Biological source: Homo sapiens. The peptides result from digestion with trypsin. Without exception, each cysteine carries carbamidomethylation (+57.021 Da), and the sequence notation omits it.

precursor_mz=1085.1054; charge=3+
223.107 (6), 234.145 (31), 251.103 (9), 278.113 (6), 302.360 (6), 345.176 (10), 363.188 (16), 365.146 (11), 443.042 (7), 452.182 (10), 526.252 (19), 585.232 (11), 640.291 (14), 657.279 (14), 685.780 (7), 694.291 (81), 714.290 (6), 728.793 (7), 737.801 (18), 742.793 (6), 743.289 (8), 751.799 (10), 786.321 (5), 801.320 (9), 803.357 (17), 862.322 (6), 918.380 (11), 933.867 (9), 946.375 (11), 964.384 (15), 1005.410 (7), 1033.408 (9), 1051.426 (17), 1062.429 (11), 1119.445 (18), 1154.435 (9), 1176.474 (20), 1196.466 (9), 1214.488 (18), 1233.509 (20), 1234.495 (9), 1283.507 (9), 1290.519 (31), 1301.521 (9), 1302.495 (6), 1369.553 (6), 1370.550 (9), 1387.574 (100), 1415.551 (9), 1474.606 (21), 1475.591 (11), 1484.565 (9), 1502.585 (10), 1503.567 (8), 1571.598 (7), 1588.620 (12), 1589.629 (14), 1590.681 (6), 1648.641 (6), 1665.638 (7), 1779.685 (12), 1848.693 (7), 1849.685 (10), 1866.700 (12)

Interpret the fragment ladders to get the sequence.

The uncharged mass of the precursor at m/z 1085.1054 (3+) is 3252.294 Da.

y ions in order from the C-terminus, measured from water plus a proton (19.018):
y2 234.145: +215.127 = possibly K + S
y3 363.188: +129.043 = E
y4 526.252: +163.064 = Y
y5 640.291: +114.039 = N
y6 803.357: +163.066 = Y
y7 918.380: +115.023 = D
y8 1005.410: +87.030 = S
y9 1062.429: +57.019 = G
y10 1119.445: +57.016 = G
y11 1176.474: +57.029 = G
y12 1233.509: +57.035 = G
y13 1290.519: +57.010 = G
y14 1387.574: +97.055 = P
y15 1474.606: +87.032 = S
From the final y ion to the full peptide (MH+): 1778.70 = residues left unassigned

Starting from a proton (1.007), the b series reads from the N-terminus:
b? 657.279: +656.272 = residues left unassigned
b? 714.290: +57.011 = G
b? 801.320: +87.030 = S
b? 964.384: +163.064 = Y
b? 1051.426: +87.042 = S
b? 1214.488: +163.062 = Y
b? 1301.521: +87.033 = S
b? 1415.551: +114.030 = N
b? 1502.585: +87.034 = S
b? 1665.638: +163.053 = Y
b? 1779.685: +114.047 = N
b? 1866.700: +87.015 = S

That gives (656.272 Da)GSYSYSNSYNSPGGGGGSDYNYE(215.127 Da); these steps do not settle the rest.

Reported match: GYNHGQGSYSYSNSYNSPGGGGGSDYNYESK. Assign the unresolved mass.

GYNHGQ weighs 656.267, for the gap of 656.272.
SK weighs 215.127, for the gap of 215.127.
Peptide mass: 3252.293 Da (calculated).

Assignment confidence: very high, 99%
Peak identities:
| m/z | ion |
|---|---|
| 234.145 | y2 |
| 363.188 | y3 |
| 526.252 | y4 |
| 640.291 | y5 |
| 803.357 | y6 |
| 918.380 | y7 |
| 1005.410 | y8 |
| 1062.429 | y9 |
| 1119.445 | y10 |
| 1176.474 | y11 |
| 1233.509 | y12 |
| 1290.519 | y13 |
| 1387.574 | y14 |
| 694.291 | y14²⁺ |
| 1474.606 | y15 |
| 737.801 | y15²⁺ |
| 1588.620 | y16 |
| 657.279 | b6 |
| 714.290 | b7 |
| 801.320 | b8 |
| 964.384 | b9 |
| 1051.426 | b10 |
| 1214.488 | b11 |
| 1301.521 | b12 |
| 1415.551 | b13 |
| 1502.585 | b14 |
| 751.799 | b14²⁺ |
| 1665.638 | b15 |
| 1779.685 | b16 |
| 1866.700 | b17 |
| 933.867 | b17²⁺ |
| 345.176 | y3-H2O |
| 786.321 | y6-NH3 |
| 1369.553 | y14-H2O |
| 1370.550 | y14-NH3 |
| 685.780 | y14-NH3²⁺ |
| 728.793 | y15-H2O²⁺ |
| 1571.598 | y16-NH3 |
| 1589.629 | y30-H2O²⁺ |
| 946.375 | b9-H2O |
| 1033.408 | b10-H2O |
| 1196.466 | b11-H2O |
| 1283.507 | b12-H2O |
| 1484.565 | b14-H2O |
| 742.793 | b14-H2O²⁺ |
| 743.289 | b14-NH3²⁺ |
| 1648.641 | b15-NH3 |
| 1848.693 | b17-H2O |
| 1849.685 | b17-NH3 |
| 223.107 | int(SY-CO) |
| 251.103 | int(SY) |
| 278.113 | int(YN) |
| 365.146 | int(YSN) |